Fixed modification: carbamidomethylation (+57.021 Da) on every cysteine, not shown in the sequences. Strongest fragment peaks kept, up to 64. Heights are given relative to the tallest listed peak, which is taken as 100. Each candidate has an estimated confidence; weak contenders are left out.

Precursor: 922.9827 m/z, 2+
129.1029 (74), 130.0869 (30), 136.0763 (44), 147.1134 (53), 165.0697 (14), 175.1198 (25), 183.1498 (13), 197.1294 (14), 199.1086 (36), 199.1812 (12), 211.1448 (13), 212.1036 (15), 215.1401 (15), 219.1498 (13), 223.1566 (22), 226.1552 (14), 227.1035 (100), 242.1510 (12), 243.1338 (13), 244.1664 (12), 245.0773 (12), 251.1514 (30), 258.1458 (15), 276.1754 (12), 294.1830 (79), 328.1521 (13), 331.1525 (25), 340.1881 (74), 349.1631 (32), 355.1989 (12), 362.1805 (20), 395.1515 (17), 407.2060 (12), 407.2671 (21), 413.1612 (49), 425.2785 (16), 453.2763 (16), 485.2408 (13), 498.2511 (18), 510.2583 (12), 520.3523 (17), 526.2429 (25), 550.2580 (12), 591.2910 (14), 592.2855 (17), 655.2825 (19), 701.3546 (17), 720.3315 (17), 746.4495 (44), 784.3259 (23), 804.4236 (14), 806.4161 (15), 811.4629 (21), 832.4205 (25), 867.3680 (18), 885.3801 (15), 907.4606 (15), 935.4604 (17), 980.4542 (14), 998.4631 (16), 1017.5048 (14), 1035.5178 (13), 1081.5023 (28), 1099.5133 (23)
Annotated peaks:
ion	m/z
y(1)+	147.1134
y(2)+	294.1830
y(3)+	407.2671
y(4)+	520.3523
y(6)+	746.4495
b(3)+	413.1612
b(4)+	526.2429
b(5)+	655.2825
b(6)+	784.3259
b(7)+	885.3801
b(8)+	998.4631
b(9)+	1099.5133
b(9)++	550.2580
y(1)-H2O+	129.1029
y(1)-NH3+	130.0869
b(2)-CH4SO+	212.1036
b(3)-CH4SO+	349.1631
b(3)-H2O+	395.1515
b(5)-CH4SO+	591.2910
b(6)-CH4SO+	720.3315
b(7)-H2O+	867.3680
b(8)-H2O+	980.4542
b(9)-CH4SO+	1035.5178
b(9)-H2O+	1081.5023
a(4)+	498.2511
int. TPE	328.1521
int. PEL	340.1881
Proposed peptides:
1) M[Oxidation]QHLEETLTPELIFK (98%)
Modifications: oxidation on M1 | Formula: C83H133N19O26S | Theoretical neutral mass: 1843.9390 Da | Matched intensity: 52% | Bonds covered: 11 of 14 | Precursor neutral mass: 1843.951 Da | Order taken from the database: M1-H3, P10-E11

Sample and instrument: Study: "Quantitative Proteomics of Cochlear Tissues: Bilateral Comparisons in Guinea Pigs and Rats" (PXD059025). Species listed for the study: Rattus norvegicus and Cavia porcellus. Sample conditions: run type: fraction series; material: cochlea (whole tissue); health: healthy; extract: SDS-PAGE in-gel trypsin digest; fraction: gel slice 4. Proteins were proteolysed with trypsin. MS/MS on Q Exactive, fragmentation by HCD.